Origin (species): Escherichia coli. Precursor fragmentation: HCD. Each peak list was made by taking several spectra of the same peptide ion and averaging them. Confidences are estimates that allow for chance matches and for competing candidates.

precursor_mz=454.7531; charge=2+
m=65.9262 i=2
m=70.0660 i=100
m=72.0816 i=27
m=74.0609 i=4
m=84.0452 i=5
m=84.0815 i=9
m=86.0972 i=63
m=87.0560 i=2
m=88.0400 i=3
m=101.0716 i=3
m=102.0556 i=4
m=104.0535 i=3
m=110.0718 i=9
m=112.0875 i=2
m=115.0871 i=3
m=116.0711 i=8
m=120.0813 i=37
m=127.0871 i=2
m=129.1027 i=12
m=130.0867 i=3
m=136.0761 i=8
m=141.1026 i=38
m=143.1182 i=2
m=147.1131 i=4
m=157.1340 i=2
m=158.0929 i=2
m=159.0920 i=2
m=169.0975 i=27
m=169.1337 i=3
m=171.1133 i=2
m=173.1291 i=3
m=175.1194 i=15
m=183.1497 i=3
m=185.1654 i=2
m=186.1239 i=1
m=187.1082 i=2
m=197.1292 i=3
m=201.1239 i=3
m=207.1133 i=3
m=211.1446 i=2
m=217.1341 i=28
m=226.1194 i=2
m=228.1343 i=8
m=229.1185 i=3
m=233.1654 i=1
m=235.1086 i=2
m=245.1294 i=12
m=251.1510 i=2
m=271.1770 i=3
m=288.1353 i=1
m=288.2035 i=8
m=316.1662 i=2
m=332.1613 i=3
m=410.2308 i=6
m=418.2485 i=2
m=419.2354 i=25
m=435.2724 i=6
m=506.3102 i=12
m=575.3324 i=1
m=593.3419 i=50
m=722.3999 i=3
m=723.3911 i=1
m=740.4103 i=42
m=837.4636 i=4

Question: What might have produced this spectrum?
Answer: APFSAFLR
P(correct): 0.99

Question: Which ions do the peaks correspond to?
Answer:
| m/z | ion |
|---|---|
| 70.07 | immonium P |
| 86.10 | immonium L/I |
| 112.09 | immonium R-NH3 |
| 120.08 | immonium F |
| 141.10 | a2 |
| 158.09 | y1-NH3 |
| 169.10 | b2 |
| 175.12 | y1 |
| 207.11 | internal FS-CO |
| 217.13 | internal PF-CO |
| 235.11 | internal FS |
| 245.13 | internal PF |
| 271.18 | y2-NH3 |
| 288.20 | y2 |
| 316.17 | b3 |
| 332.16 | internal PFS |
| 410.23 | y7-H2O 2+ |
| 418.25 | y3-NH3 |
| 419.24 | y7 2+ |
| 435.27 | y3 |
| 506.31 | y4 |
| 575.33 | y5-H2O |
| 593.34 | y5 |
| 722.40 | y6-H2O |
| 723.39 | y6-NH3 |
| 740.41 | y6 |
| 837.46 | y7 |